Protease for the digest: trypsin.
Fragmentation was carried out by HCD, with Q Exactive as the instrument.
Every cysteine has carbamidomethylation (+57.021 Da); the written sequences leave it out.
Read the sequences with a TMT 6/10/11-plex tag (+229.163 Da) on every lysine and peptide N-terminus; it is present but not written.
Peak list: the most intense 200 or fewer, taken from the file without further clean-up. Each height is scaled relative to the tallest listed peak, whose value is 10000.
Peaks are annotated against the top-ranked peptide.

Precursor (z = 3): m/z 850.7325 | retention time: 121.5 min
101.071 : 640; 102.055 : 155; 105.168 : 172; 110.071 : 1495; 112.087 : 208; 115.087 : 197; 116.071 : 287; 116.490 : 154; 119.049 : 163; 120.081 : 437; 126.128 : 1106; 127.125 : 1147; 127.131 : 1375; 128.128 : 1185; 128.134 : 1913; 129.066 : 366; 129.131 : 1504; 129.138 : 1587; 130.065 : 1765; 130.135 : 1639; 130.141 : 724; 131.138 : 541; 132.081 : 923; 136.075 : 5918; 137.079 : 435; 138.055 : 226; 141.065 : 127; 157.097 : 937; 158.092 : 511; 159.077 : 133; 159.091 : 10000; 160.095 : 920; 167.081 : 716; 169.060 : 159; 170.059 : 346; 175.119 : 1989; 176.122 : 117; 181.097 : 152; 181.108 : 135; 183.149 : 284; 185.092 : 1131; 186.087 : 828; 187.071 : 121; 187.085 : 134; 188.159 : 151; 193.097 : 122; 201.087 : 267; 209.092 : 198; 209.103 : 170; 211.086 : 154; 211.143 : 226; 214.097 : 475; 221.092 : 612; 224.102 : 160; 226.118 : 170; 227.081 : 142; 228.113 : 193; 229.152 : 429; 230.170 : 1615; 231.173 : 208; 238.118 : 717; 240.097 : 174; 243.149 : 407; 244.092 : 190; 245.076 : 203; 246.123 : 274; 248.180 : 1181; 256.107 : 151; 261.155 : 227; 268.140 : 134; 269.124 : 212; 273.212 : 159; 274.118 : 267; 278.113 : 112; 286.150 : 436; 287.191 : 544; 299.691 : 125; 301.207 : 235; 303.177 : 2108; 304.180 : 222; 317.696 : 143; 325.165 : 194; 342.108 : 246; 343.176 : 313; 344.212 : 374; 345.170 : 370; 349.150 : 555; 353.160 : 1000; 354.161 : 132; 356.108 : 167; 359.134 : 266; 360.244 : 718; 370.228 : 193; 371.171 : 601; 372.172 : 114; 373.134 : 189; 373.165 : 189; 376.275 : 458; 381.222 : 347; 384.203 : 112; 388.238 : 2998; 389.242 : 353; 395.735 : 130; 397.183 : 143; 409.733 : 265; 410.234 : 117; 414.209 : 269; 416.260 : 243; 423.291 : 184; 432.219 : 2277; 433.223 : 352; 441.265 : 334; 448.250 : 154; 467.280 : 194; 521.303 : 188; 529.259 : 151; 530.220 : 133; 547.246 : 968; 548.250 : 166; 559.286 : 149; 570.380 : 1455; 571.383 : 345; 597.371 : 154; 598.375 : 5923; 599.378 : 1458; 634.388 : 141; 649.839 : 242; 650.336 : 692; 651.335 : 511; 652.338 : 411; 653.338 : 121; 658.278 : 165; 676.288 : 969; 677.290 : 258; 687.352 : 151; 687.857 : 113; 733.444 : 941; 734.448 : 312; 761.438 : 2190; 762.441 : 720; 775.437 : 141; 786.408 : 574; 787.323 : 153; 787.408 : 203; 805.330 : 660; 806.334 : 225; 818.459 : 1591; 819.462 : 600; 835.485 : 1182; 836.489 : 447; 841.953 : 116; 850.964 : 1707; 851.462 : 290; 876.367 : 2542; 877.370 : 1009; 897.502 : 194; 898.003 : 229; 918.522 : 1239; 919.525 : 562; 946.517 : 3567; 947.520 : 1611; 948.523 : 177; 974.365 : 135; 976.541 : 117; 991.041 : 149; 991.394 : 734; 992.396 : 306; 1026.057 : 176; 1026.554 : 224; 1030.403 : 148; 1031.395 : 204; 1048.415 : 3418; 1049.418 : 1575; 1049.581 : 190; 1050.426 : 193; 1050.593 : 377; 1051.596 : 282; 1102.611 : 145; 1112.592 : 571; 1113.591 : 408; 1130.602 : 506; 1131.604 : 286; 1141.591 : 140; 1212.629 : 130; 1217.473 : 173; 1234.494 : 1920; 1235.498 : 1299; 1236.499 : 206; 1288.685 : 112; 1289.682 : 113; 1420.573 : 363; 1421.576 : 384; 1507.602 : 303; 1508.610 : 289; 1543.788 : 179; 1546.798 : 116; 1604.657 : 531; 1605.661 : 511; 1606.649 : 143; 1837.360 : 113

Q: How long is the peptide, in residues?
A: 20 residues.

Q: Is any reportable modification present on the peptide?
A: Modifications to report: none.

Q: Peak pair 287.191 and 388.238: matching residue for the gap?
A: Observed difference: 101.047. Matching residue: threonine (T). Residue mass: 101.048.

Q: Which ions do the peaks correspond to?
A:
imm. Q 101.071
imm. E 102.055
imm. R-NH3 112.087
tag reporter 126.128
tag reporter 127.125
tag reporter 127.131
tag reporter 128.128
tag reporter 128.134
tag reporter 129.131
tag reporter 129.138
tag reporter 130.135
tag reporter 130.141
tag reporter 131.138
imm. Y 136.075
imm. Y isotope 137.079
internal PS-CO 157.097
y1-NH3 158.092
internal DA-CO 159.077
imm. W 159.091
imm. W isotope 160.095
internal PS-H2O 167.081
y1 175.119
y1 isotope 176.122
internal PL-CO 183.149
internal PS 185.092
internal GQ 186.087
internal DA 187.071
internal YG-CO 193.097
internal AE 201.087
internal PL 211.143
internal YG 221.092
internal QP 226.118
cleaved tag 230.170
cleaved tag isotope 231.173
internal GDA 244.092
internal ED 245.076
internal SW-CO 246.123
internal SW-H2O 256.107
internal SW 274.118
y2-NH3 286.150
b1 287.191
y2 303.177
y2 isotope 304.180
internal WW-CO 345.170
internal YGQ 349.150
internal PSW-H2O 353.160
internal PSW-H2O isotope 354.161
internal WGD 359.134
a2 360.244
b2-H2O 370.228
internal PSW 371.171
internal PSW isotope 372.172
internal DEQ 373.134
internal WW 373.165
b2 388.238
b2 isotope 389.242
y3-H2O 414.209
y3 432.219
y3 isotope 433.223
b3-H2O 467.280
y4-NH3 530.220
y4 547.246
y4 isotope 548.250
internal PLYGQ 559.286
a4 570.380
a4 isotope 571.383
b4 598.375
b4 isotope 599.378
y5-H2O 658.278
y5 676.288
y5 isotope 677.290
a5 733.444
a5 isotope 734.448
b5 761.438
b5 isotope 762.441
y6-H2O 787.323
y6 805.330
y6 isotope 806.334
b6 818.459
b6 isotope 819.462
y7 876.367
y7 isotope 877.370
a7 918.522
a7 isotope 919.525
b7 946.517
b7 isotope 947.520
b7 2nd isotope 948.523
y8-NH3 974.365
y8 991.394
y8 isotope 992.396
y9-H2O 1030.403
y9-NH3 1031.395
y9 1048.415
y9 isotope 1049.418
y9 2nd isotope 1050.426
a9 1102.611
b9-H2O 1112.592
b9-H2O isotope 1113.591
b9 1130.602
b9 isotope 1131.604
y10-NH3 1217.473
y10 1234.494
y10 isotope 1235.498
y10 2nd isotope 1236.499
y11 1420.573
y11 isotope 1421.576
y12 1507.602
y12 isotope 1508.610
y13 1604.657
y13 isotope 1605.661

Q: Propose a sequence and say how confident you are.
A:
#1 GTPLYGQPSWWGDAEEDEQR - very strong